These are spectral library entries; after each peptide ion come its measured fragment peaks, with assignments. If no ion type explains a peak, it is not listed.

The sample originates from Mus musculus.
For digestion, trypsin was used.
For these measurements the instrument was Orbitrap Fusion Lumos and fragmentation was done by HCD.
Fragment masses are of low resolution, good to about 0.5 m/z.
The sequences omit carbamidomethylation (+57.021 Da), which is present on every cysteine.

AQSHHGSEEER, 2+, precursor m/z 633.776
mz:110.10 ab:241 imm H
mz:175.13 ab:430 y1
mz:200.12 ab:145 b2
mz:304.12 ab:256 y2
mz:422.18 ab:326 y7^2
mz:424.20 ab:219 b4
mz:433.20 ab:166 y3
mz:490.74 ab:401 y8^2
mz:533.26 ab:206 a5
mz:534.26 ab:436 y9^2
mz:545.26 ab:104 y4-NH3
mz:562.20 ab:153 y4
mz:598.26 ab:149 y10^2
mz:624.55 ab:999 precursor-H2O^2
mz:706.32 ab:828 y6
mz:707.31 ab:233 y6 M+1
mz:843.30 ab:983 y7
mz:844.25 ab:211 y7 M+1
mz:963.39 ab:166 b9
Est. probability: 99%

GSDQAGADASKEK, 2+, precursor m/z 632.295
mz:129.17 ab:516 y1-H2O
mz:147.10 ab:119 y1
mz:242.16 ab:155 b3-H2O
mz:370.12 ab:128 b4-H2O
mz:388.08 ab:147 b4
mz:441.16 ab:127 b5-H2O
mz:491.36 ab:132 y4
mz:560.27 ab:160 y11^2
mz:562.24 ab:171 y5
mz:587.28 ab:123 b7
mz:623.65 ab:519 precursor-H2O^2
mz:677.25 ab:147 y6
mz:748.40 ab:118 y7
mz:805.33 ab:999 y8
mz:806.39 ab:460 y8 M+1
mz:876.34 ab:519 y9
mz:877.36 ab:272 y9 M+1
Est. probability: 99%

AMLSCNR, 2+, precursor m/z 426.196
mz:175.13 ab:760 y1
mz:203.14 ab:254 b2
mz:272.15 ab:68 y2-NH3
mz:316.17 ab:81 b3
mz:385.26 ab:98 b4-H2O
mz:417.04 ab:109 precursor-H2O^2
mz:449.16 ab:124 y3
mz:519.09 ab:74 y4-NH3
mz:536.20 ab:699 y4
mz:537.19 ab:165 y4 M+1
mz:649.22 ab:999 y5
mz:650.18 ab:368 y5 M+1
Est. probability: 90%